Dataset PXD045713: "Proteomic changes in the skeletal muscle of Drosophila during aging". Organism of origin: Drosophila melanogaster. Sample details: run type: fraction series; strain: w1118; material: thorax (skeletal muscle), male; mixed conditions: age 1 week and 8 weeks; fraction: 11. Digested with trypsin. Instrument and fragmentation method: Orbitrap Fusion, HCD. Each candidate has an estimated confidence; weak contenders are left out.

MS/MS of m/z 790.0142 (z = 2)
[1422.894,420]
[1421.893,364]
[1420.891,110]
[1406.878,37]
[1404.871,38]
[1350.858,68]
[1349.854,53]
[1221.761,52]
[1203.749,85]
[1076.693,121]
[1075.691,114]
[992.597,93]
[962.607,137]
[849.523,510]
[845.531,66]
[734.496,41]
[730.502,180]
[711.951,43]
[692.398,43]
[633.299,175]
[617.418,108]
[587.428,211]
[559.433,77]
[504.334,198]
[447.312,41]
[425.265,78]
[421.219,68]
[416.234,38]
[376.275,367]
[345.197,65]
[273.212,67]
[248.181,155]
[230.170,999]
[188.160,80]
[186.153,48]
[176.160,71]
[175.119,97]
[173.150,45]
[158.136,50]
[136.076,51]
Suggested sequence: [+229.1629]-K[+229.1629]FDIIQK[+229.1629] (0.99)
PTMs: a TMT 6/10/11-plex tag on the N-terminus, a TMT 6/10/11-plex tag on K1 and a TMT 6/10/11-plex tag on K7
Formula: C66[13C]12H130N13[15N]3O17
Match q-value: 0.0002
Protein match: GH04176p (Sip1, Q7K5M6)
Location: 289-295
Order taken from the database: none
Fragment ions:
  230.170 cleaved tag
  376.275 y1
  504.334 y2
  559.433 a1
  587.428 b1
  617.418 y3
  730.502 y4
  734.496 b2
  845.531 y5
  849.523 b3
  962.607 b4
  992.597 y6
  1075.691 b5
  1076.693 b5 iso1
  1203.749 b6